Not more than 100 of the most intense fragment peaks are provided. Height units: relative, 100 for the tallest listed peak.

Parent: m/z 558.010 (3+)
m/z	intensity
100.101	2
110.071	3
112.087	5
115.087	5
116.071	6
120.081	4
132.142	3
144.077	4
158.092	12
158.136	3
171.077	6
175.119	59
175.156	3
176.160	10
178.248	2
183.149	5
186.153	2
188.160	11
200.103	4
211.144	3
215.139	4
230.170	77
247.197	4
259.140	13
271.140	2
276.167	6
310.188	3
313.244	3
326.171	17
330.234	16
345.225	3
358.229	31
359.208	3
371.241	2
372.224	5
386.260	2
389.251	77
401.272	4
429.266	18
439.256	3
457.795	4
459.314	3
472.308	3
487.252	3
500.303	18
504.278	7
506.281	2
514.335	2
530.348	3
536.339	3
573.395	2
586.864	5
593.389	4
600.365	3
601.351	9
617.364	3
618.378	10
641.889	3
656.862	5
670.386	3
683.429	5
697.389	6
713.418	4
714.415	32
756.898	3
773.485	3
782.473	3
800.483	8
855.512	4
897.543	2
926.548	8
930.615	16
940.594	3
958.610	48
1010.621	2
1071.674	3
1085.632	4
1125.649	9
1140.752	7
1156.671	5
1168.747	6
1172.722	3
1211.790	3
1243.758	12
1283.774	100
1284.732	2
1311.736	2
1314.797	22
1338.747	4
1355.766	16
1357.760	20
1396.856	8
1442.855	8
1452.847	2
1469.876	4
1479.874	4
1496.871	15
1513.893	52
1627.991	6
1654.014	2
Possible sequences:
1. [TMT6plex]-QAATK[TMT6plex]PLDLTR: 99%
Modified residues: a TMT 6/10/11-plex tag on the N-terminus and a TMT 6/10/11-plex tag on K5
Formula: C68[13C]8H132N18[15N]2O21
Theoretical neutral mass: 1671.0085 Da
Intensity explained: 68%
Cleavages seen: 10 of 10
Precursor neutral mass: 1671.008 Da
Residues the ladder does not order: none
Ions assigned: {"b8": 1283.774, "y3": 389.251, "tag ion": 230.170, "y1": 175.119, "b5": 958.610, "y6": 714.415, "b1": 358.229, "y10": 1314.797, "b3": 500.303, "b2": 429.266, "internal PLD": 326.171, "a1": 330.234, "a5": 930.615, "y2-NH3": 259.140, "y9": 1243.758, "y1-NH3": 158.092, "b4": 601.351, "b9": 1396.856, "a7": 1140.752, "y4": 504.278, "y6-NH3": 697.389, "y2": 276.167, "b7": 1168.747, "y3-NH3": 372.224, "y8^2+": 586.864, "internal K[TMT6plex]PLD": 683.429, "internal PL-CO": 183.149, "Imm-R-NH3": 112.087, "a2": 401.272, "internal LT": 215.139, "a3": 472.308, "y4-NH3": 487.252, "internal TK[TMT6plex]": 459.314, "y8": 1172.722, "y7": 1071.674, "internal PLDL": 439.256, "y7^2+": 536.339, "internal PL": 211.144, "b5-H2O": 940.594, "internal ATK[TMT6plex]": 530.348, "y5": 617.364, "y3-H2O": 371.241}

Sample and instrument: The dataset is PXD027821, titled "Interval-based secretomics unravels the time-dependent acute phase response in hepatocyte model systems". Derived from Homo sapiens. Sample details: material: secretome (cell culture supernatant). The protease used was trypsin. Data were collected on Q Exactive.